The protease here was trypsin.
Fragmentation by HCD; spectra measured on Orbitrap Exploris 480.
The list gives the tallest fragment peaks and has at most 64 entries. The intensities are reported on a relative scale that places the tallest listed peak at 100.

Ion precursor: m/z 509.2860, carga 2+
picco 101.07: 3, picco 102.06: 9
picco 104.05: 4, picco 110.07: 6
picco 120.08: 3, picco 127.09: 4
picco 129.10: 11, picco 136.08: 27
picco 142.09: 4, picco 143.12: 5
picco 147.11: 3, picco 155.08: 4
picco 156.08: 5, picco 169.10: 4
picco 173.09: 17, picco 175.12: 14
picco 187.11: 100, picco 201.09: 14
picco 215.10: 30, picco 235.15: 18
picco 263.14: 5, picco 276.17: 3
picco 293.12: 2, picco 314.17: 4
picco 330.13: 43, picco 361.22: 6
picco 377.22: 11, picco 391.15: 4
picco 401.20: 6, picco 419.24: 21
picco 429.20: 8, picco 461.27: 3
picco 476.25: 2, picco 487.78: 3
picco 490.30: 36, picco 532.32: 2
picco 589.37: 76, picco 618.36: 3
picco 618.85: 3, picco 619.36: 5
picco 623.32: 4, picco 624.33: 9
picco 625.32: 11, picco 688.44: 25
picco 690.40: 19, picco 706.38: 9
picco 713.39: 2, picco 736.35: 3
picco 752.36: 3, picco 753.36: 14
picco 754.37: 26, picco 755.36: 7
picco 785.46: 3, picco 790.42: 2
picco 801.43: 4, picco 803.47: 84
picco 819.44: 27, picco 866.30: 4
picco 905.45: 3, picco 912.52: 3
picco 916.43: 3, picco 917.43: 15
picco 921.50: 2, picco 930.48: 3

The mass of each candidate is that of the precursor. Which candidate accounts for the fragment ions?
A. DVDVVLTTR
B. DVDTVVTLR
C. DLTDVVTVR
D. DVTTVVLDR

A, which is DVDVVLTTR. Matched b and y ions per candidate: 10 for A, 5 for B, 1 for C and 3 for D.

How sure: 0.99
Annotation: y1 = 175.12; a2 = 187.11; b2 = 215.10; y2 = 276.17; internal VDV = 314.17; b3 = 330.13; y3 = 377.22; a4 = 401.20; b4 = 429.20; y4 = 490.30; y5 = 589.37; y6 = 688.44; y7-H2O = 785.46; y7 = 803.47